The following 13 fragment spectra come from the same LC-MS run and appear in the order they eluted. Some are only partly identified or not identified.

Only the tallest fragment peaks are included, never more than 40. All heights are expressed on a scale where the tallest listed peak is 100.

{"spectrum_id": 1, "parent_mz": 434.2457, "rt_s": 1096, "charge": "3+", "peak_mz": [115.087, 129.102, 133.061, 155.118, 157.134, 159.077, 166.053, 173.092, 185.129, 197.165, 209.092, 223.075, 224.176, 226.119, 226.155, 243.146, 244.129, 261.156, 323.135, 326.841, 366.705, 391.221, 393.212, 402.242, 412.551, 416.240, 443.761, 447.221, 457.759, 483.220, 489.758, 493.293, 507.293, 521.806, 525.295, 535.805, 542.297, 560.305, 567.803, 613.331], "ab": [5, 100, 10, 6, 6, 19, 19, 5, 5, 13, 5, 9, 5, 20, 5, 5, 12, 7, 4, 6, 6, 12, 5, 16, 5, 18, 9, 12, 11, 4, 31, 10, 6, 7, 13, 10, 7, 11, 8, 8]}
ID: KIAADNKLADKN (90%)
Modifications: none | Bond coverage: 5 of 11 | Taxon: Staphylococcus aureus | Measured neutral mass: 1299.715 Da
Fragment assignments:
mz,ion
133.061,y1
224.176,b2-H2O
243.146,y2-H2O
244.129,y2-NH3
261.156,y2
393.212,y7-NH3^2
447.221,y4
542.297,y5-H2O
560.305,y5
613.331,b6

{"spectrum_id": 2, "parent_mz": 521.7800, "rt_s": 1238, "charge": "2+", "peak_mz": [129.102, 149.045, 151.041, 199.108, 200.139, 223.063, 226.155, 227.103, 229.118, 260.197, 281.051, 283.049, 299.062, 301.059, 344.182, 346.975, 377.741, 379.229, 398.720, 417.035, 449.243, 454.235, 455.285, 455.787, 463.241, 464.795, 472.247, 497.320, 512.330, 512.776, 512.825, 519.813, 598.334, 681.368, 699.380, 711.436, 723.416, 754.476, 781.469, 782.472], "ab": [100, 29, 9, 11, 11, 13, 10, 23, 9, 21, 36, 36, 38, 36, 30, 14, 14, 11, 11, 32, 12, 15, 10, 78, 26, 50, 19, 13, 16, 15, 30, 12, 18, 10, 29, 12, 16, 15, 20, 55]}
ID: SPREKTPEV (98%)
Modifications: none | Bond coverage: 4 of 8 | Taxon: Homo sapiens | Measured neutral mass: 1041.545 Da
Fragment assignments:
mz,ion
229.118,y2-H2O
344.182,y3
398.720,b7^2
454.235,b8-H2O^2
463.241,b8^2
512.776,p-H2O^2
598.334,b5
681.368,b6-H2O
699.380,b6

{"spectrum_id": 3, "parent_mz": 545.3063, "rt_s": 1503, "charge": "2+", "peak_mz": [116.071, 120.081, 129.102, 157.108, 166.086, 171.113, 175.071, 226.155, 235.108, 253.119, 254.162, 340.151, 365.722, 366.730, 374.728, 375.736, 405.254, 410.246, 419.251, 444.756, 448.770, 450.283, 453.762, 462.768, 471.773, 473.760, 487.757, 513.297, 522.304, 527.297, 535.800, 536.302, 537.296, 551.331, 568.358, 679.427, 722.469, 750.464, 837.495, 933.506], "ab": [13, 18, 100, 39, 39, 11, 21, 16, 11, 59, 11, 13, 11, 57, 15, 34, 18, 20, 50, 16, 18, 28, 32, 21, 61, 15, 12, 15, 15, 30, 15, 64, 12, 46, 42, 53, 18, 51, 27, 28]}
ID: RPPVTKASSF (99%)
Modifications: none | Bond coverage: 8 of 9 | Taxon: Homo sapiens | Measured neutral mass: 1088.598 Da
Fragment assignments:
mz,ion
120.081,Imm-F
166.086,y1
175.071,SS internal
235.108,y2-H2O
253.119,y2
254.162,b2
340.151,y3
366.730,b7-H2O^2
375.736,b7^2
410.246,b8-H2O^2
419.251,b8^2
450.283,b4
453.762,b9-H2O^2
462.768,b9^2
536.302,p-H2O^2
551.331,b5
679.427,b6
722.469,a7
750.464,b7
837.495,b8
933.506,y9

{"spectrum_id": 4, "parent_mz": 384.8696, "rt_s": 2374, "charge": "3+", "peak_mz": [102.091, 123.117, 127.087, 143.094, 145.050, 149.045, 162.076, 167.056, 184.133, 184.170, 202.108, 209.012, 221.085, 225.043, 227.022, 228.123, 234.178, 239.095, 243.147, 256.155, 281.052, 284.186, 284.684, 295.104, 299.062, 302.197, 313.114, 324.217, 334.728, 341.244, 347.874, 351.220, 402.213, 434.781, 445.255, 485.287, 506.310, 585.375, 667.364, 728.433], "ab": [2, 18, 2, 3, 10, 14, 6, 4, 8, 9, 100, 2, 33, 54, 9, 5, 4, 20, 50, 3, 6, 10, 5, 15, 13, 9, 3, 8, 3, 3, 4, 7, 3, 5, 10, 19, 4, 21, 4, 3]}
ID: GPMSLGGRHAGL (60%)
Measured neutral mass: 1151.587 Da
Fragment assignments:
mz,ion
127.087,a2
667.364,y7

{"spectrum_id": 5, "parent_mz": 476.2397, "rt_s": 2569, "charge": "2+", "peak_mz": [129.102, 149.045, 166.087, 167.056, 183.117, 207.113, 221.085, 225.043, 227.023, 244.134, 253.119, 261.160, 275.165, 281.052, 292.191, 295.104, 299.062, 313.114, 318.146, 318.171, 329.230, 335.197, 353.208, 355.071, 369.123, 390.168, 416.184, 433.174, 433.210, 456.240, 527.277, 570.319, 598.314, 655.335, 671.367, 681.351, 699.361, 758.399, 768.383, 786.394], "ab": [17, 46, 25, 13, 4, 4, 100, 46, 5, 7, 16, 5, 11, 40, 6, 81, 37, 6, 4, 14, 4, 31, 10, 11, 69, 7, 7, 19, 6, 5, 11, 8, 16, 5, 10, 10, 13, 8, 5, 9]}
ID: RPAMAATSF (90%)
Modifications: none | Bond coverage: 5 of 8 | Taxon: Homo sapiens | Measured neutral mass: 950.465 Da
Fragment assignments:
mz,ion
166.087,y1
253.119,y2
456.240,b4
527.277,b5
570.319,a6
598.314,b6
671.367,a7
681.351,b7-H2O
699.361,b7
758.399,a8
768.383,b8-H2O
786.394,b8

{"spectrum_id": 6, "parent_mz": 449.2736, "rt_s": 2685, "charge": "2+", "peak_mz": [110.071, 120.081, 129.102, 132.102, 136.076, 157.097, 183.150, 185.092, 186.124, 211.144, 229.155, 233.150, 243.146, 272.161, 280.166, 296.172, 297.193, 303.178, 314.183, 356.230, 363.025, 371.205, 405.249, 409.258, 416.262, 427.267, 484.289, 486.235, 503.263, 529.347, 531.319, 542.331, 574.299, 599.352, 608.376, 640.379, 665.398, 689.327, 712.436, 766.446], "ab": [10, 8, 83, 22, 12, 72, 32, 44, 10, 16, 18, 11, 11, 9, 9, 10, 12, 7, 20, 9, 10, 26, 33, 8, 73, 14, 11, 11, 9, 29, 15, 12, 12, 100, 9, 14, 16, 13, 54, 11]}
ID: KPAPLTGTL (90%)
Modifications: none | Bond coverage: 4 of 8 | Taxon: Homo sapiens | Measured neutral mass: 896.533 Da
Fragment assignments:
mz,ion
132.102,y1
233.150,y2
272.161,y3-H2O
280.166,b3-NH3
297.193,b3
608.376,b6
665.398,b7
766.446,b8

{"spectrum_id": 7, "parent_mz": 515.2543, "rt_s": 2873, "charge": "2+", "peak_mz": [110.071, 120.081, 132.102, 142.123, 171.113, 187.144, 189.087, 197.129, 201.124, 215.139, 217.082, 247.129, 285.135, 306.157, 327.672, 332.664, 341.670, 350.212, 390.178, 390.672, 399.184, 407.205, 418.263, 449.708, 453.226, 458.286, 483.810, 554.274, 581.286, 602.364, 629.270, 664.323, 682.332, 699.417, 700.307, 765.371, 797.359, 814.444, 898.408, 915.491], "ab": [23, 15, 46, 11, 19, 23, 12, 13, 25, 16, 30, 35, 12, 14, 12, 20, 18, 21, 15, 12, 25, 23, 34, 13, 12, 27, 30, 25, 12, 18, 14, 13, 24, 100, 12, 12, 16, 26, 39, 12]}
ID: TPAHFQTDL (99%)
Modifications: none | Bond coverage: 5 of 8 | Taxon: Homo sapiens | Measured neutral mass: 1028.494 Da
Fragment assignments:
mz,ion
110.071,Imm-H
120.081,Imm-F
132.102,y1
171.113,a2
247.129,y2
306.157,PAH internal
332.664,b6-H2O^2
341.670,b6^2
407.205,b4
449.708,b8^2
453.226,PAHF internal
554.274,b5
581.286,PAHFQ internal
664.323,b6-H2O
682.332,b6
765.371,b7-H2O
898.408,b8

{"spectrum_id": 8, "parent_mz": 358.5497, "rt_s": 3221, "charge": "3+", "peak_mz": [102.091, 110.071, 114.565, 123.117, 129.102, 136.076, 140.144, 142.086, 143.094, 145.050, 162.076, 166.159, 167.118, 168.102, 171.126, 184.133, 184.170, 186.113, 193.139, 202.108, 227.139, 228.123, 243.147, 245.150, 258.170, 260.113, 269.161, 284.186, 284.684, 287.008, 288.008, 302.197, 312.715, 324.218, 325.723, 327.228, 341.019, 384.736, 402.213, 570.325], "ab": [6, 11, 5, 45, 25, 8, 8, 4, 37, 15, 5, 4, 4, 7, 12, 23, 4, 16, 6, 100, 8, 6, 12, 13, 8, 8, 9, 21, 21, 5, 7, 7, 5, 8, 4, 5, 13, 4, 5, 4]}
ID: VYKILSTHL (85%)
Modifications: none | Bond coverage: 2 of 8 | Taxon: Homo sapiens | Measured neutral mass: 1072.627 Da
Fragment assignments:
mz,ion
110.071,Imm-H
136.076,Imm-Y
269.161,y2
570.325,y5

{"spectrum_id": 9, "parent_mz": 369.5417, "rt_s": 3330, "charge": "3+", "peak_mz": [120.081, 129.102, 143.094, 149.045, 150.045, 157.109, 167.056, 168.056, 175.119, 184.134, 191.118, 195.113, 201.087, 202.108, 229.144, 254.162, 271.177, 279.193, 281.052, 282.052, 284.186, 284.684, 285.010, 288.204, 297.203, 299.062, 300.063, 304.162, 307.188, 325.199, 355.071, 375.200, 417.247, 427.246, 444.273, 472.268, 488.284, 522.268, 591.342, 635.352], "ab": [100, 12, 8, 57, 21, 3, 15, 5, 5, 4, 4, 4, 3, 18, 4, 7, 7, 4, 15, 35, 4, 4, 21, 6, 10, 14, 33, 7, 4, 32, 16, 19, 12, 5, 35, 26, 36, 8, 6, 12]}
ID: RPAFFAERL (99%)
Modifications: none | Bond coverage: 6 of 8 | Taxon: Homo sapiens | Measured neutral mass: 1105.603 Da
Fragment assignments:
mz,ion
120.081,Imm-F
254.162,b2
271.177,y2-NH3
288.204,y2
297.203,a3
307.188,b3-H2O
325.199,b3
417.247,y3
444.273,a4
472.268,b4
488.284,y4
635.352,y5

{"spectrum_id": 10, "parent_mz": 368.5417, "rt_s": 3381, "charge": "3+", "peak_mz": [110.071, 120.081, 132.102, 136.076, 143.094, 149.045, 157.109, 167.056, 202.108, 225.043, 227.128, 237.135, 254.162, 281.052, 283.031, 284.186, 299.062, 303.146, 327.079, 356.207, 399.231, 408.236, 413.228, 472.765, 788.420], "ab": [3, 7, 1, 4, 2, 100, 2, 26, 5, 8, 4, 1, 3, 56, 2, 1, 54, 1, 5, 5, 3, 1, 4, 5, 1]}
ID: RPPGFRNFL (90%)
Modifications: none | Bond coverage: 5 of 8 | Taxon: Homo sapiens | Measured neutral mass: 1102.603 Da
Fragment assignments:
mz,ion
120.081,Imm-F
132.102,y1
237.135,b2-NH3
254.162,b2
356.207,b6^2
408.236,b4
413.228,b7^2

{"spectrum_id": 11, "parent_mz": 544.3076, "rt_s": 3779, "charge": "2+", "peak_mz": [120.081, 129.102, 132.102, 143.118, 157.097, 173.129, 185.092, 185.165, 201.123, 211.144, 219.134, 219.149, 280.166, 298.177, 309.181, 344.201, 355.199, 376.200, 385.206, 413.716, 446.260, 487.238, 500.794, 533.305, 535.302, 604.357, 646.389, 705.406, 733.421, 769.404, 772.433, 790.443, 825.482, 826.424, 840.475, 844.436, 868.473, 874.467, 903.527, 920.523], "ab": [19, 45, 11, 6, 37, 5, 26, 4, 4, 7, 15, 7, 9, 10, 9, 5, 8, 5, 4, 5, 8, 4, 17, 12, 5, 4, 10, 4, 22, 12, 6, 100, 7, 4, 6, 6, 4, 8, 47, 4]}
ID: SPLGSLARSSL (99%)
Modifications: none | Bond coverage: 8 of 10 | Taxon: Homo sapiens | Measured neutral mass: 1086.601 Da
Fragment assignments:
mz,ion
132.102,y1
157.097,a2
185.092,b2
201.123,y2-H2O
211.144,PL internal
219.134,y2
280.166,b3-H2O
298.177,b3
355.199,b4
500.794,y10^2
533.305,y5
535.302,p-H2O^2
646.389,y6
733.421,y7
772.433,y8-H2O
790.443,y8
903.527,y9

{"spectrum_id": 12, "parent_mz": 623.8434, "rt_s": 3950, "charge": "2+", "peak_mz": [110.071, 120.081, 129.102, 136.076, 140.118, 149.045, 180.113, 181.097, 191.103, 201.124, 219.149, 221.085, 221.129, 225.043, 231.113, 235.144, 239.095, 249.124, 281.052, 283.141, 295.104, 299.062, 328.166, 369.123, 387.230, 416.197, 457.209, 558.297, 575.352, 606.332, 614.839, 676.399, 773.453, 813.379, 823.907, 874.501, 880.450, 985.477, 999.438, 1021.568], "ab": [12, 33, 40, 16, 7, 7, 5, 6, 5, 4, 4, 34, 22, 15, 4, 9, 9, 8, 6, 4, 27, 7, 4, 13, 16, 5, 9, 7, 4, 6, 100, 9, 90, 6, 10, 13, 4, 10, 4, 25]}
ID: QPFTPTSRSLL (99%)
Modifications: none | Bond coverage: 6 of 10 | Taxon: Homo sapiens | Measured neutral mass: 1245.672 Da
Fragment assignments:
mz,ion
120.081,Imm-F
201.124,SL internal
221.129,FT-CO internal
231.113,FT-H2O internal
249.124,FT internal
387.230,y7^2
457.209,b4-NH3
558.297,b10^2
575.352,y5
614.839,p-H2O^2
676.399,y6
773.453,y7
874.501,y8
985.477,b9-NH3
1021.568,y9

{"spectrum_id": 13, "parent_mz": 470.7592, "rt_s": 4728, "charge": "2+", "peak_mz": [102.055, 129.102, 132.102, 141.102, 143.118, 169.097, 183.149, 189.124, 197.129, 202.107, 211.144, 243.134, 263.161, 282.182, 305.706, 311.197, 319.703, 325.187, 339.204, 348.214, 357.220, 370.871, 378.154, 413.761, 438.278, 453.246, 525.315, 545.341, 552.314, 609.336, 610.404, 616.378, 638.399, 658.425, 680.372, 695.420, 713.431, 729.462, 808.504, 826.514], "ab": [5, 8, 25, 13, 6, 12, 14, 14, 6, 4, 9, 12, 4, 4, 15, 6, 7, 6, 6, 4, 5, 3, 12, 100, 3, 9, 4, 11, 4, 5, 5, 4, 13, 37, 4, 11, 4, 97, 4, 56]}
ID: NPLQVGAEL (90%)
Modifications: none | Bond coverage: 6 of 8 | Taxon: Homo sapiens | Measured neutral mass: 939.504 Da
Fragment assignments:
mz,ion
102.055,Imm-E
132.102,y1
243.134,y2-H2O
325.187,b3
453.246,b4
552.314,b5
609.336,b6
680.372,b7
Probable co-eluting peptide: LPALRSIGL (2+, m/z 470.30): y2 189.124, b2 211.144, b3 282.182, y5 545.341, b6 638.399, y6 658.425, y7 729.462, b8 808.504, y8 826.514

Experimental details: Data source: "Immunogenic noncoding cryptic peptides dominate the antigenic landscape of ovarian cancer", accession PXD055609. The sample was prepared from Homo sapiens. The sample: clinical group: metastatic ovarian cancer; extract: HLA class I immunopeptidome. The analysis was done without digesting the sample with a protease. Peptides were fragmented with HCD and the spectra were recorded on Orbitrap Eclipse.